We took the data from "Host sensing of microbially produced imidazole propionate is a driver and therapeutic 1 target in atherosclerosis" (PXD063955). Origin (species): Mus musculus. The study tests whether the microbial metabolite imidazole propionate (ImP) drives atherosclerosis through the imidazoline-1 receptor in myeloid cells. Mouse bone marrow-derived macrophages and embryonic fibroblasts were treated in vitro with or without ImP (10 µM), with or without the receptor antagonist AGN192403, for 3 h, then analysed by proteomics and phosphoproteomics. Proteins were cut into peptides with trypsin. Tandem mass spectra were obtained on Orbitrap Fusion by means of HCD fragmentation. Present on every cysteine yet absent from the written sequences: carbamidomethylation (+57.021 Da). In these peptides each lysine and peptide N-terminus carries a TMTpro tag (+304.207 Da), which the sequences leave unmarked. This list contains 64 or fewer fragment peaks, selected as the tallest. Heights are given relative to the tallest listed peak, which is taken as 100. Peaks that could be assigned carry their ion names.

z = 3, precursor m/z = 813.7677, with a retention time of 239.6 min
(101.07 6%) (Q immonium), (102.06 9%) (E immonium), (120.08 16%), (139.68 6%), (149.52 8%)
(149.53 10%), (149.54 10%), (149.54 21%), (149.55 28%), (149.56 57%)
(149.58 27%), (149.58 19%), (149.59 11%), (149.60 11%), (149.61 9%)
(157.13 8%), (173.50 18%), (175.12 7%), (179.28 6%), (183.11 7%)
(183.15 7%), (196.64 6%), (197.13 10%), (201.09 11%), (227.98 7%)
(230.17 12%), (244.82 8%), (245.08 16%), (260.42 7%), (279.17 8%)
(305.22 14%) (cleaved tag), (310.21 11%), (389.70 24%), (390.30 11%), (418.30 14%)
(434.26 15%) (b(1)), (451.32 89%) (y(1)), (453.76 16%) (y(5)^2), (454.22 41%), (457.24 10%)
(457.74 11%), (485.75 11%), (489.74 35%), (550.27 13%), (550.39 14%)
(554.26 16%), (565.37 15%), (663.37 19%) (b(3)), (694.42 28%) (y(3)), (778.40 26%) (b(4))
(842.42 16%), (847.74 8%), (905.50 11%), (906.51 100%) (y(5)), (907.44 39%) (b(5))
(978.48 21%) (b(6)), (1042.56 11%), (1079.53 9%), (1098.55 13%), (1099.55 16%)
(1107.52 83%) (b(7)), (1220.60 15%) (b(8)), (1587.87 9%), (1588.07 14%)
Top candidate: ETQDEAELLTVPDGWK
Chance of being right: 99%
Could also be: none found
Elemental formula: C96[13C]14H173N21[15N]4O36; Precursor error: -0.6 ppm; Share of listed intensity explained: 41%; Bond coverage: 10 of 15; Protein match: KRR1 small subunit processome component homolog (Krr1, Q8BGA5); Residues: 25-40; Measured neutral mass: 2438.281 Da; Order not shown by the fragments: T2-Q3, L9-V11, P12-D13, G14-W15